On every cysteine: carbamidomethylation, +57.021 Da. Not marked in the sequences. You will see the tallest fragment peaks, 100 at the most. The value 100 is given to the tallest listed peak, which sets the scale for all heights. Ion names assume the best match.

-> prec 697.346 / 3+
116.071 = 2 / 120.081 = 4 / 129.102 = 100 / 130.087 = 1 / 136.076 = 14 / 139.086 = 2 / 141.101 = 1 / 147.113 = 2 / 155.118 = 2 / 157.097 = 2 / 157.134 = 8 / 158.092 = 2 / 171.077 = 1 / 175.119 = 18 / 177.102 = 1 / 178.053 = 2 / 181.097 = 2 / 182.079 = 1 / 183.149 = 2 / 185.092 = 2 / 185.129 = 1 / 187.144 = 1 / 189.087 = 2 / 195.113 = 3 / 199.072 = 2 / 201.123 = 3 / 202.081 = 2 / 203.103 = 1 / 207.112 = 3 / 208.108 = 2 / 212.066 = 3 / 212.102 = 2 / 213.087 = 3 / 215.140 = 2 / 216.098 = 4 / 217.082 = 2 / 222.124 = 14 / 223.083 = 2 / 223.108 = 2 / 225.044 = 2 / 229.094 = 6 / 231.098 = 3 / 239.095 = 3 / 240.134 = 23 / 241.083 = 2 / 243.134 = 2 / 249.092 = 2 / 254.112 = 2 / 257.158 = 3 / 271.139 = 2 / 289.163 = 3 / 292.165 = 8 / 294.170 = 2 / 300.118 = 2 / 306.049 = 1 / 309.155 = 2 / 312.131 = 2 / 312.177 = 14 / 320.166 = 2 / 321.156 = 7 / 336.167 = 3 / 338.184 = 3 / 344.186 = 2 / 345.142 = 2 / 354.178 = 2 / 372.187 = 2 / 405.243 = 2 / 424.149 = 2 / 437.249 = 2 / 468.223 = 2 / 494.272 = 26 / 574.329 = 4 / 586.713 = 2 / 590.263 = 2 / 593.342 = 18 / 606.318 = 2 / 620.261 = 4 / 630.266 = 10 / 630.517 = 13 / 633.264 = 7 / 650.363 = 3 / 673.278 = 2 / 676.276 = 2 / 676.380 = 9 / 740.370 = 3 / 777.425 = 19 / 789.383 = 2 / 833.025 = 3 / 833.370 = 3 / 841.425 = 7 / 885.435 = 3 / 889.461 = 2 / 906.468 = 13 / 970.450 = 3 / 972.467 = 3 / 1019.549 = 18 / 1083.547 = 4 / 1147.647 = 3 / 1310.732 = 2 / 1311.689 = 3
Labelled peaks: y1 +R = 175.12 | y2 +Y = 338.18 | y3 +V = 437.25 | y4 +G = 494.27 | y5 +V = 593.34 | y6 +M[Oxidation] = 740.37 | y7 +T = 841.43 | y8 +E = 970.45 | y9 +L = 1083.55 | y10++ +K = 606.32 | b3 +EKN = 372.19 | y1-NH3 = 158.09 | y2-NH3 = 321.16 | y6-CH4SO = 676.38 | y7-CH4SO = 777.43 | y8-CH4SO = 906.47 | y9-CH4SO = 1019.55 | y10-CH4SO = 1147.65 | y10-CH4SO++ = 574.33 | y16-NH3++ = 972.47 | b2-H2O = 240.13 | b3-H2O = 354.18 | b4-H2O = 468.22 | internal NTE = 345.14 | Imm-Y = 136.08
Likeliest peptide: EKNNTEYKLETM[Oxidation]VGVYR
Posterior probability: 99%
Formula: C90H144N24O31S
Cleavages seen: 11 of 16
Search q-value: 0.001
Order not shown by the fragments: E1-N3, N4-Y7

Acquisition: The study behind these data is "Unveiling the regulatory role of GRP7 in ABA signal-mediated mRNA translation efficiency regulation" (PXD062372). The biological material was derived from Arabidopsis thaliana. Recorded for this sample: material: seedlings, 3 days old; strain: Col-0; genotype: pACTIN2::FLAG-eL18y transgenic; extract: anti-FLAG immunoprecipitate; method: in-gel digest, nanoLC-MS/MS Q Exactive. The peptides result from digestion with trypsin. The peptide ions were fragmented by HCD.